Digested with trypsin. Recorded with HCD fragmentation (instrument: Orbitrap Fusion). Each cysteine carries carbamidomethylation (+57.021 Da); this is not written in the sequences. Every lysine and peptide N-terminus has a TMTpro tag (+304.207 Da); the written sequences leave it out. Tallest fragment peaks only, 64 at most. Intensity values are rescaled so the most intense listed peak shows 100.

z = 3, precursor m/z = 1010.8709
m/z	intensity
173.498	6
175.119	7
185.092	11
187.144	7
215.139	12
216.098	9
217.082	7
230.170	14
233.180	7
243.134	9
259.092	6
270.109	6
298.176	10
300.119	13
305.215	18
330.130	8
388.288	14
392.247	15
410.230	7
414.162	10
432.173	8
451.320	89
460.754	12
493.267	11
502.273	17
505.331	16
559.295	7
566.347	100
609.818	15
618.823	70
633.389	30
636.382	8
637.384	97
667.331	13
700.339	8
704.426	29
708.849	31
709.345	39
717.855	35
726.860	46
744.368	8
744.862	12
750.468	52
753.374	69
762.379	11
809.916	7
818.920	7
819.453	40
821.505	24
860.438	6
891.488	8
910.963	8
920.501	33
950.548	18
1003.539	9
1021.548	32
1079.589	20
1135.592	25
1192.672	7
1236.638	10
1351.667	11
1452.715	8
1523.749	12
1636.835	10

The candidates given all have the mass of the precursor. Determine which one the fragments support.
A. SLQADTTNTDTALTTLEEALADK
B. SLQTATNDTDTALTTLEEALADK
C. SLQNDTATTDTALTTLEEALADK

Candidate A. In terms of matched b and y ions, the counts are 21 for A, 17 for B and 17 for C.

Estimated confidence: 0.99
Fragment assignments:
187.144 → internal-LT-CO
215.139 → internal-LT
216.098 → internal-TN
217.082 → internal-DT
243.134 → internal-LE
259.092 → internal-EE
305.215 → whole tag
330.130 → internal-EEA
392.247 → b1
432.173 → internal-DTTN
451.320 → y1
505.331 → b2
566.347 → y2
633.389 → b3
637.384 → y3
704.426 → b4
750.468 → y4
819.453 → b5
821.505 → y5
920.501 → b6
950.548 → y6
1003.539 → b7-H2O
1021.548 → b7
1079.589 → y7
1135.592 → b8
1192.672 → y8
1236.638 → b9
1351.667 → b10
1452.715 → b11
1523.749 → b12
1636.835 → b13